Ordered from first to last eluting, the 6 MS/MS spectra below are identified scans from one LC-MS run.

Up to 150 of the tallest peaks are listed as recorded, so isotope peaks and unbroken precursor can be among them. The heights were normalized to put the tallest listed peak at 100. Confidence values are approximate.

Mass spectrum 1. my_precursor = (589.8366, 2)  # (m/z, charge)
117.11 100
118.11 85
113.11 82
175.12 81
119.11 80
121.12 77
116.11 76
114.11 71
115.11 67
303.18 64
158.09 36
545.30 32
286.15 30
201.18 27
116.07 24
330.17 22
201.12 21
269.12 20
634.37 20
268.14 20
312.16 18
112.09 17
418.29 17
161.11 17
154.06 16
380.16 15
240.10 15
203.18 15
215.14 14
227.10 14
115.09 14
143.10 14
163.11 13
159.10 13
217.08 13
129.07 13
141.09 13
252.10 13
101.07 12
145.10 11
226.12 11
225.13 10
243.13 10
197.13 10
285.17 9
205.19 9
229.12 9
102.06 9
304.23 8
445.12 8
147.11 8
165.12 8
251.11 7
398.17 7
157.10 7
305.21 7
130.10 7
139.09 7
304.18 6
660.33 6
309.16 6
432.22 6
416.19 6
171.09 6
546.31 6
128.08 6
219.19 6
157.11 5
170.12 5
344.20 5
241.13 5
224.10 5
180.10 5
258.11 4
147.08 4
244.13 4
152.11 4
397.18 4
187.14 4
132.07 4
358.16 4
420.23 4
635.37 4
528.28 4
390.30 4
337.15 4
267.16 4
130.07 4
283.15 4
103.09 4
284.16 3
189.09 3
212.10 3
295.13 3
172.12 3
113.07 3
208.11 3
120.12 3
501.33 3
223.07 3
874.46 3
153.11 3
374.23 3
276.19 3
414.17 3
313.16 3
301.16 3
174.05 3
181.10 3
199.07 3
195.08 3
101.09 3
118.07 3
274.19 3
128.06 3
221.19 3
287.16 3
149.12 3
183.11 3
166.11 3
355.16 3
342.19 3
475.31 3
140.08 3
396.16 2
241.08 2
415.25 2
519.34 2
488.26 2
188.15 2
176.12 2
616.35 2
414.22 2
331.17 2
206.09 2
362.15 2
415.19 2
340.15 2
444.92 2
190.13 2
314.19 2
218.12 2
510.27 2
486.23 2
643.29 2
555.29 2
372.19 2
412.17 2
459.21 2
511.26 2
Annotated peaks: 175.12 (y1); 303.18 (y2); 432.22 (y3); 545.30 (y4); 660.33 (y5); 418.29 (b1); 519.34 (b2); 634.37 (b3); 157.11 (y1-H2O); 158.09 (y1-NH3); 285.17 (y2-H2O); 286.15 (y2-NH3); 414.22 (y3-H2O); 415.19 (y3-NH3); 528.28 (y4-NH3); 372.19 (y6-H2O++); 501.33 (b2-H2O); 616.35 (b3-H2O); 390.30 (a1); 312.16 (internal TDL-H2O); 330.17 (internal TDL); 340.15 (internal DLE-H2O); 358.16 (internal DLE); 459.21 (internal TDLE); 486.23 (internal DLEQ); 101.07 (immonium Q); 102.06 (immonium E); 112.09 (immonium R-NH3); 305.21 (cleaved tag); 113.11 (reporter ion); 114.11 (reporter ion); 115.11 (reporter ion); 116.11 (reporter ion); 117.11 (reporter ion); 118.11 (reporter ion); 119.11 (reporter ion); 120.12 (reporter ion); 121.12 (reporter ion); 176.12 (y1 M+1); 287.16 (y2-NH3 M+1); 304.18 (y2 M+1); 313.16 (internal TDL-H2O M+1); 331.17 (internal TDL M+1); 546.31 (y4 M+1); 635.37 (b3 M+1)
Peptide candidates:
* [iTRAQ8plex]-LTDLEQR | 99%
Modified residues: an iTRAQ 8-plex tag on the N-terminus

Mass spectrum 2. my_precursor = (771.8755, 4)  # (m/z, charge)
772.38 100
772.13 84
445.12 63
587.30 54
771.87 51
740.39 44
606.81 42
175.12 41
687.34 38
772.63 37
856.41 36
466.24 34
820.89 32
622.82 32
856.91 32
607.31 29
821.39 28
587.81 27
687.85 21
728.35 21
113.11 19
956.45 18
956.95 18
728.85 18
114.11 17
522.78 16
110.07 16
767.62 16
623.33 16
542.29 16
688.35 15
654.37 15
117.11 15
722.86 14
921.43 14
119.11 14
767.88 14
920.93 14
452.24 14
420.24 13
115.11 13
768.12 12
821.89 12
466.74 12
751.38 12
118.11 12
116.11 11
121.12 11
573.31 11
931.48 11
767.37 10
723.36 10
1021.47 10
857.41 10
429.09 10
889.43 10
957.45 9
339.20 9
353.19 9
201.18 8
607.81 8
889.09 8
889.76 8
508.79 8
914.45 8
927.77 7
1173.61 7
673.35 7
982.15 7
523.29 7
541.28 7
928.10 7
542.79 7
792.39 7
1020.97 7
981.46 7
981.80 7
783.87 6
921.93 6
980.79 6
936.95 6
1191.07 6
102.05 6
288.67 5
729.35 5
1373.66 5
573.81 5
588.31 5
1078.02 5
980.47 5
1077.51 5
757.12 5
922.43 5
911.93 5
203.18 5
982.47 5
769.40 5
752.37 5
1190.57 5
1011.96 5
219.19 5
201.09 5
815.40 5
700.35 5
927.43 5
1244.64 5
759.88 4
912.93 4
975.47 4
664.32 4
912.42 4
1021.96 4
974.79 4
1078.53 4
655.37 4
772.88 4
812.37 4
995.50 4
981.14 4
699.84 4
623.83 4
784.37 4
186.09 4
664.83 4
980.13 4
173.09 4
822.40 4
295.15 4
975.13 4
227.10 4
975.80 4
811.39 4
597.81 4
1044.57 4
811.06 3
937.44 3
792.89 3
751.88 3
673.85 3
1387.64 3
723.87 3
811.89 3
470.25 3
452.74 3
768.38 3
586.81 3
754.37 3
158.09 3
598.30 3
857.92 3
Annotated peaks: 175.12 (y1); 470.25 (y4); 541.28 (y5); 654.37 (y6); 769.40 (y7); 542.29 (y10++); 606.81 (y11++); 664.32 (y12++); 699.84 (y13++); 728.35 (y14++); 792.39 (y15++); 820.89 (y16++); 856.41 (y17++); 920.93 (y18++); 956.45 (y19++); 1020.97 (y20++); 1077.51 (y21++); 1190.57 (y23++); 889.09 (y25+++); 420.24 (b1); 288.67 (b2++); 353.19 (b3++); 931.48 (b5); 466.24 (b5++); 1044.57 (b6); 522.78 (b6++); 1173.61 (b7); 587.30 (b7++); 1244.64 (b8); 622.82 (b8++); 687.34 (b9++); 722.86 (b10++); 751.38 (b11++); 815.40 (b12++); 936.95 (b15++); 811.06 (b20+++); 158.09 (y1-NH3); 295.15 (y2-NH3); 752.37 (y7-NH3); 995.50 (y9-NH3); 597.81 (y11-H2O++); 783.87 (y15-NH3++); 812.37 (y16-NH3++); 911.93 (y18-H2O++); 912.42 (y18-NH3++); 1011.96 (y20-H2O++); 914.45 (b5-NH3); 767.37 (p-H2O++++); 767.62 (p-NH3++++); 771.87 (p++++); 173.09 (internal EA-CO); 186.09 (internal GQ); 201.09 (internal EA); 227.10 (internal EP); 102.05 (immonium E); 110.07 (immonium H); 113.11 (reporter ion); 114.11 (reporter ion); 115.11 (reporter ion); 116.11 (reporter ion); 117.11 (reporter ion); 118.11 (reporter ion); 119.11 (reporter ion); 121.12 (reporter ion); 466.74 (b5++ M+1); 523.29 (b6++ M+1); 542.79 (y10++ M+1); 587.81 (b7++ M+1); 588.31 (b7++ M+2); 598.30 (y11-H2O++ M+1); 607.31 (y11++ M+1); 607.81 (y11++ M+2); 623.33 (b8++ M+1); 623.83 (b8++ M+2); 655.37 (y6 M+1); 664.83 (y12++ M+1); 687.85 (b9++ M+1); 688.35 (b9++ M+2); 700.35 (y13++ M+1); 723.36 (b10++ M+1); 723.87 (b10++ M+2); 728.85 (y14++ M+1); 729.35 (y14++ M+2); 751.88 (b11++ M+1); 767.88 (p-NH3++++ M+1); 768.12 (p-NH3++++ M+2); 768.38 (p-NH3++++ M+3); 772.13 (p++++ M+1); 772.38 (p++++ M+2); 772.63 (p++++ M+3); 784.37 (y15-NH3++ M+1); 792.89 (y15++ M+1); 811.39 (b20+++ M+1); 821.39 (y16++ M+1); 821.89 (y16++ M+2); 822.40 (y16++ M+3); 856.91 (y17++ M+1); 857.41 (y17++ M+2); 857.92 (y17++ M+3); 889.43 (y25+++ M+1); 889.76 (y25+++ M+2); 912.93 (y18-NH3++ M+1); 921.43 (y18++ M+1); 921.93 (y18++ M+2); 922.43 (y18++ M+3); 937.44 (b15++ M+1); 956.95 (y19++ M+1); 957.45 (y19++ M+2); 1021.47 (y20++ M+1); 1021.96 (y20++ M+2); 1078.02 (y21++ M+1); 1078.53 (y21++ M+2); 1191.07 (y23++ M+1)
Peptide candidates:
* [iTRAQ8plex]-DREPELEAEAGQGADEASRDIASAHR | 99%
Modified residues: an iTRAQ 8-plex tag on the N-terminus

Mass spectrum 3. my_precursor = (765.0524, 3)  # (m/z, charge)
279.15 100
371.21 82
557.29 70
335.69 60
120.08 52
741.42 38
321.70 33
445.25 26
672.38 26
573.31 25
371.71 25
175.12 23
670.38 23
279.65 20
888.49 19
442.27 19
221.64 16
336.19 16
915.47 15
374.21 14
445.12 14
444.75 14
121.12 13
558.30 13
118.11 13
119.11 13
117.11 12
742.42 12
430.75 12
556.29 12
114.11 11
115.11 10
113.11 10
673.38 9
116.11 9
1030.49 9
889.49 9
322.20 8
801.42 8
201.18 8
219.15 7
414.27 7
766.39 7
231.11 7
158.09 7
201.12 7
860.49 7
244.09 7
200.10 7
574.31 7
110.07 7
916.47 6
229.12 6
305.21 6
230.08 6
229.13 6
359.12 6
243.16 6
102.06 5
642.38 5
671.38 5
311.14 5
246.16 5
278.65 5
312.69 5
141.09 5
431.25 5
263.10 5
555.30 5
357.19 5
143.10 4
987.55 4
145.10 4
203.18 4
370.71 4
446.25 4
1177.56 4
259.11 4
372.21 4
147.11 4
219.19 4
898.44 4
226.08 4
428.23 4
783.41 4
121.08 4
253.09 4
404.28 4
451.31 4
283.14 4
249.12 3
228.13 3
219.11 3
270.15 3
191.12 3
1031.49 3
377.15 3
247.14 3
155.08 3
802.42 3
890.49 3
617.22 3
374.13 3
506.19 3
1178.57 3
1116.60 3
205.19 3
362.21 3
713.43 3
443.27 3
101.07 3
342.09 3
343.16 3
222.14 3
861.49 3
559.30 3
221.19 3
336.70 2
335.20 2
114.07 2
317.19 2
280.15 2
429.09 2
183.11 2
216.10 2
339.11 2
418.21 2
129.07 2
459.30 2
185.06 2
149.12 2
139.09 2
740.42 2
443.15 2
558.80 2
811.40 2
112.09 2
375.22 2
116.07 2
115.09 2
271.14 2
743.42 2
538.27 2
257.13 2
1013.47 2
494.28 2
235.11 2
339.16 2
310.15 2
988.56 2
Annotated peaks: 175.12 (y1); 246.16 (y2); 317.19 (y3); 374.21 (y4); 445.25 (y5); 573.31 (y6); 672.38 (y7); 801.42 (y8); 915.47 (y9); 1030.49 (y10); 1177.56 (y11); 442.27 (b1); 221.64 (b1++); 557.29 (b2); 279.15 (b2++); 670.38 (b3); 335.69 (b3++); 741.42 (b4); 371.21 (b4++); 888.49 (b5); 444.75 (b5++); 987.55 (b6); 494.28 (b6++); 1116.60 (b7); 811.40 (b11++); 158.09 (y1-NH3); 229.13 (y2-NH3); 357.19 (y4-NH3); 428.23 (y5-NH3); 556.29 (y6-NH3); 783.41 (y8-H2O); 898.44 (y9-NH3); 1013.47 (y10-NH3); 270.15 (b2-H2O++); 362.21 (b4-H2O++); 414.27 (a1); 642.38 (a3); 713.43 (a4); 860.49 (a5); 129.07 (internal AG); 191.12 (internal AF-CO); 200.10 (internal QA); 201.12 (internal DI-CO); 216.10 (internal NE-CO); 219.11 (internal AF); 219.15 (internal FV-CO); 226.08 (internal NE-H2O); 228.13 (internal VQ); 229.12 (internal DI); 230.08 (internal DN); 235.11 (internal FD-CO); 244.09 (internal NE); 247.14 (internal FV); 257.13 (internal QAG); 263.10 (internal FD); 271.14 (internal AGAA); 343.16 (internal NEV); 359.12 (internal DNE); 377.15 (internal FDN); 506.19 (internal EFDN); 101.07 (immonium Q); 102.06 (immonium E); 110.07 (immonium H); 112.09 (immonium R-NH3); 305.21 (cleaved tag); 113.11 (reporter ion); 114.11 (reporter ion); 115.11 (reporter ion); 116.11 (reporter ion); 117.11 (reporter ion); 118.11 (reporter ion); 119.11 (reporter ion); 121.12 (reporter ion); 222.14 (b1++ M+1); 279.65 (b2++ M+1); 280.15 (b2++ M+2); 336.19 (b3++ M+1); 336.70 (b3++ M+2); 371.71 (b4++ M+1); 372.21 (b4++ M+2); 375.22 (y4 M+1); 443.27 (b1 M+1); 446.25 (y5 M+1); 558.30 (b2 M+1); 559.30 (b2 M+2); 574.31 (y6 M+1); 671.38 (b3 M+1); 673.38 (y7 M+1); 742.42 (b4 M+1); 743.42 (b4 M+2); 802.42 (y8 M+1); 861.49 (a5 M+1); 889.49 (b5 M+1); 890.49 (b5 M+2); 916.47 (y9 M+1); 988.56 (b6 M+1); 1031.49 (y10 M+1); 1178.57 (y11 M+1)
Peptide candidates:
* [iTRAQ8plex]-HDIAFVEFDNEVQAGAAR | 99%
Modified residues: an iTRAQ 8-plex tag on the N-terminus

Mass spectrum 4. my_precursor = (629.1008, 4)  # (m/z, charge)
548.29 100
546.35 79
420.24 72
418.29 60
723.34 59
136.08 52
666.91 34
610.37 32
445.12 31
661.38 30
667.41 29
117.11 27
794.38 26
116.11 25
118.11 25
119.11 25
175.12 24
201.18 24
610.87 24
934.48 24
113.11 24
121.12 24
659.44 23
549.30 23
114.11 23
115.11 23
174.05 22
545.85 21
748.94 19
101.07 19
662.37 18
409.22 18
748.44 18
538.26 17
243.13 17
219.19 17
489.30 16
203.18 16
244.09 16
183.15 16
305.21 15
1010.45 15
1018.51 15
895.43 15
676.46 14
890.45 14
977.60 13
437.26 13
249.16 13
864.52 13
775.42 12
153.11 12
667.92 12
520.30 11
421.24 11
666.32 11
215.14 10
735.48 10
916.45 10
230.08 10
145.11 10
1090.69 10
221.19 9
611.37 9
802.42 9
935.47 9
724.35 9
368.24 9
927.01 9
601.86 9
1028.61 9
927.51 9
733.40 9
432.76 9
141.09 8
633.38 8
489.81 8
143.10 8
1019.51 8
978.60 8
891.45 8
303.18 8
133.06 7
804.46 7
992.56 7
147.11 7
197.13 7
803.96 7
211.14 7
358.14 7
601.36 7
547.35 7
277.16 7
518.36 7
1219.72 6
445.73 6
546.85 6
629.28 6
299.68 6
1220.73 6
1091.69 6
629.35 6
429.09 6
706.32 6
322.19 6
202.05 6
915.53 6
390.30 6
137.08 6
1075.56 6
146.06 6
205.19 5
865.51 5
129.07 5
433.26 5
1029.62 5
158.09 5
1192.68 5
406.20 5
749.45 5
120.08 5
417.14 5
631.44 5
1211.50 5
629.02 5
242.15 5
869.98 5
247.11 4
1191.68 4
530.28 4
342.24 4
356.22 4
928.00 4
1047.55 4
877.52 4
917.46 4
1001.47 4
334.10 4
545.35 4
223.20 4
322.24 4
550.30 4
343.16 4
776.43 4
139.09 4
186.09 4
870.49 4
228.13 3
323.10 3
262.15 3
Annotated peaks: 175.12 (y1); 303.18 (y2); 735.48 (y3); 368.24 (y3++); 864.52 (y4); 432.76 (y4++); 977.60 (y5); 489.30 (y5++); 1090.69 (y6); 545.85 (y6++); 1219.72 (y7); 610.37 (y7++); 666.91 (y8++); 748.44 (y9++); 869.98 (y11++); 927.01 (y12++); 420.24 (b1); 548.29 (b2); 661.38 (b3); 775.42 (b4); 890.45 (b5); 1018.51 (b6); 158.09 (y1-NH3); 601.36 (y7-H2O++); 803.96 (y10-NH3++); 530.28 (b2-H2O); 1001.47 (b6-NH3); 520.30 (a2); 633.38 (a3); 343.16 (internal LND); 356.22 (internal LEL); 358.14 (internal NDQ); 406.20 (internal YLE); 101.07 (immonium Q); 136.08 (immonium Y); 305.21 (cleaved tag); 113.11 (reporter ion); 114.11 (reporter ion); 115.11 (reporter ion); 116.11 (reporter ion); 117.11 (reporter ion); 118.11 (reporter ion); 119.11 (reporter ion); 121.12 (reporter ion); 137.08 (immonium Y M+1); 421.24 (b1 M+1); 433.26 (y4++ M+1); 489.81 (y5++ M+1); 549.30 (b2 M+1); 550.30 (b2 M+2); 601.86 (y7-H2O++ M+1); 610.87 (y7++ M+1); 611.37 (y7++ M+2); 662.37 (b3 M+1); 667.41 (y8++ M+1); 667.92 (y8++ M+2); 748.94 (y9++ M+1); 749.45 (y9++ M+2); 776.43 (b4 M+1); 804.46 (y10-NH3++ M+1); 865.51 (y4 M+1); 870.49 (y11++ M+1); 891.45 (b5 M+1); 927.51 (y12++ M+1); 928.00 (y12++ M+2); 978.60 (y5 M+1); 1019.51 (b6 M+1); 1091.69 (y6 M+1); 1220.73 (y7 M+1)
Peptide candidates:
* [iTRAQ8plex]-DQLNDQYLELLEK[iTRAQ8plex]QR | 99%
Modified residues: an iTRAQ 8-plex tag on the N-terminus and an iTRAQ 8-plex tag on K13

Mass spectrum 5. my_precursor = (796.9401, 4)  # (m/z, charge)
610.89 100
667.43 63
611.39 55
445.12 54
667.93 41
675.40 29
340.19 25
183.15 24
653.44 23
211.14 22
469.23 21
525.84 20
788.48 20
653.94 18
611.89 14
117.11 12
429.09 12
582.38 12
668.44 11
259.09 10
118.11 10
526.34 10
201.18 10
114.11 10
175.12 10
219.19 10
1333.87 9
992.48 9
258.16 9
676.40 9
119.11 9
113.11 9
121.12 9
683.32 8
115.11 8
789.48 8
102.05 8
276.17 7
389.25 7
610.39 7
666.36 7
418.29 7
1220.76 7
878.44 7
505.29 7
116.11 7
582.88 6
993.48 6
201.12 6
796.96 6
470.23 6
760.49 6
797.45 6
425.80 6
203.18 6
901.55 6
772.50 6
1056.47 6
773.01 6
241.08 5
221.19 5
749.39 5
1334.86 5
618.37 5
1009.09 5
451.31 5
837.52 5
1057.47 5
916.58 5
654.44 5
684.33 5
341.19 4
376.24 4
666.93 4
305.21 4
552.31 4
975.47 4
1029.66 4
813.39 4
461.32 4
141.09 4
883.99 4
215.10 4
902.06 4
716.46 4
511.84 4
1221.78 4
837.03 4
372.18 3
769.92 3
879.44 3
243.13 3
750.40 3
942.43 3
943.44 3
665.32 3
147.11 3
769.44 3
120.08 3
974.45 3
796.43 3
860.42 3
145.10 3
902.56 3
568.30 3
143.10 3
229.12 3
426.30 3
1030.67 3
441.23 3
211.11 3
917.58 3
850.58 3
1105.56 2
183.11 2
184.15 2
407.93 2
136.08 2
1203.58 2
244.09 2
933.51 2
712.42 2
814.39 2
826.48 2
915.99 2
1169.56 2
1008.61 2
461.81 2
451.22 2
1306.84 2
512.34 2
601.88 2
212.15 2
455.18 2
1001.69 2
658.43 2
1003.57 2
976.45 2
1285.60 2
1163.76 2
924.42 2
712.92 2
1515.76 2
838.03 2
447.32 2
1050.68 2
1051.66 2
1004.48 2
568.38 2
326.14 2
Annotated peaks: 175.12 (y1); 276.17 (y2); 389.25 (y3); 552.31 (y4); 666.36 (y5); 813.39 (y6); 942.43 (y7); 1056.47 (y8); 1169.56 (y9); 418.29 (b1); 850.58 (b2); 425.80 (b2++); 461.32 (b3++); 1050.68 (b4); 525.84 (b4++); 1163.76 (b5); 582.38 (b5++); 1220.76 (b6); 610.89 (b6++); 1333.87 (b7); 667.43 (b7++); 772.50 (b9++); 837.03 (b10++); 901.55 (b11++); 1008.61 (b13++); 258.16 (y2-H2O); 749.39 (y6-CH4SO); 878.44 (y7-CH4SO); 924.42 (y7-H2O); 992.48 (y8-CH4SO); 1105.56 (y9-CH4SO); 683.32 (y11-H2O++); 974.45 (y16-NH3++); 601.88 (b6-H2O++); 658.43 (b7-H2O++); 183.15 (internal IP-CO); 201.12 (internal EV-CO); 211.11 (internal EV-H2O); 211.14 (internal IP); 215.10 (internal VD); 229.12 (internal EV); 241.08 (internal EE-H2O); 243.13 (internal EL); 244.09 (internal NE); 259.09 (internal EE); 340.19 (internal PLE); 372.18 (internal LEE); 469.23 (internal PLEE); 568.30 (internal PLEEV); 102.05 (immonium E); 136.08 (immonium Y); 305.21 (cleaved tag); 113.11 (reporter ion); 114.11 (reporter ion); 115.11 (reporter ion); 116.11 (reporter ion); 117.11 (reporter ion); 118.11 (reporter ion); 119.11 (reporter ion); 121.12 (reporter ion); 184.15 (internal IP-CO M+1); 212.15 (internal IP M+1); 341.19 (internal PLE M+1); 426.30 (b2++ M+1); 461.81 (b3++ M+1); 470.23 (internal PLEE M+1); 526.34 (b4++ M+1); 582.88 (b5++ M+1); 611.39 (b6++ M+1); 611.89 (b6++ M+2); 667.93 (b7++ M+1); 668.44 (b7++ M+2); 750.40 (y6-CH4SO M+1); 773.01 (b9++ M+1); 814.39 (y6 M+1); 837.52 (b10++ M+1); 838.03 (b10++ M+2); 879.44 (y7-CH4SO M+1); 902.06 (b11++ M+1); 902.56 (b11++ M+2); 943.44 (y7 M+1); 993.48 (y8-CH4SO M+1); 1057.47 (y8 M+1); 1221.78 (b6 M+1); 1334.86 (b7 M+1)
Peptide candidates:
* [iTRAQ8plex]-LK[iTRAQ8plex]AELGIPLEEVDLNEM[Oxidation]NYLTR | 99%
Modified residues: an iTRAQ 8-plex tag on the N-terminus, an iTRAQ 8-plex tag on K2 and oxidation on M17

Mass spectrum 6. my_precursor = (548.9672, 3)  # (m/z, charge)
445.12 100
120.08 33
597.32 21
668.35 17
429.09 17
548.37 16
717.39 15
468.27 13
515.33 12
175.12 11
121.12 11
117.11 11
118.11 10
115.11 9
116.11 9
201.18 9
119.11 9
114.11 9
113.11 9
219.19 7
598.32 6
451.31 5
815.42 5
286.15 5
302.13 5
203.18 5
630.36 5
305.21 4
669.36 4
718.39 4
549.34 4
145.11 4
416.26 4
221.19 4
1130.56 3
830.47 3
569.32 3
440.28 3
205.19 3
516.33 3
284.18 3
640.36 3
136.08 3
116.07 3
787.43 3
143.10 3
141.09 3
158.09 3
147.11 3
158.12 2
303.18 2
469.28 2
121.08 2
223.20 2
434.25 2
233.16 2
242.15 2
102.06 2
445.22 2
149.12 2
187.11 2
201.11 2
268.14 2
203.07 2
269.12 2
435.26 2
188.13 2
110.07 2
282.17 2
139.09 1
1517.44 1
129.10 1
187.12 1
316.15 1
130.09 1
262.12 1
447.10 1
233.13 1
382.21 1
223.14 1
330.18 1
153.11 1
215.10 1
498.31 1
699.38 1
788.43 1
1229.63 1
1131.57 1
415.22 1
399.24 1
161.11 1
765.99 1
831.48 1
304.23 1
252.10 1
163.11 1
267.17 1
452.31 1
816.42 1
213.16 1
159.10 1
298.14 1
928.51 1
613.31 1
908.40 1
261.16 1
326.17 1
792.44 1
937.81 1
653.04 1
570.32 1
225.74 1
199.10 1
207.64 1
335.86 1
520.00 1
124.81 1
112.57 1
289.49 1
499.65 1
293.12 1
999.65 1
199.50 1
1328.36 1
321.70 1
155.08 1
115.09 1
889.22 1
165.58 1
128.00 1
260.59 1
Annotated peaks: 175.12 (y1); 303.18 (y2); 416.26 (y3); 515.33 (y4); 630.36 (y5); 717.39 (y6); 830.47 (y7); 468.27 (b1); 597.32 (b2); 668.35 (b3); 815.42 (b4); 928.51 (b5); 1130.56 (b7); 1229.63 (b8); 158.09 (y1-NH3); 286.15 (y2-NH3); 399.24 (y3-NH3); 498.31 (y4-NH3); 699.38 (y6-H2O); 440.28 (a1); 569.32 (a2); 640.36 (a3); 787.43 (a4); 298.14 (internal ISD-H2O); 302.13 (internal SDV); 316.15 (internal ISD); 415.22 (internal ISDV); 102.06 (immonium E); 136.08 (immonium Y); 305.21 (cleaved tag); 113.11 (reporter ion); 114.11 (reporter ion); 115.11 (reporter ion); 116.11 (reporter ion); 117.11 (reporter ion); 118.11 (reporter ion); 119.11 (reporter ion); 121.12 (reporter ion); 469.28 (b1 M+1); 516.33 (y4 M+1); 570.32 (a2 M+1); 598.32 (b2 M+1); 669.36 (b3 M+1); 718.39 (y6 M+1); 788.43 (a4 M+1); 816.42 (b4 M+1); 831.48 (y7 M+1); 1131.57 (b7 M+1)
Peptide candidates:
* [iTRAQ8plex]-YEAFISDVLQR | 99%
Modified residues: an iTRAQ 8-plex tag on the N-terminus

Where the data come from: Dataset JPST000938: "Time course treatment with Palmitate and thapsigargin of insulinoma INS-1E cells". organism=Rattus rattus. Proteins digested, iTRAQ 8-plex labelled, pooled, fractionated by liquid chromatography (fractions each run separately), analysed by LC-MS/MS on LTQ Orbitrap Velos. Protease: trypsin. Precursors were fragmented using HCD; instrument: LTQ Orbitrap Velos.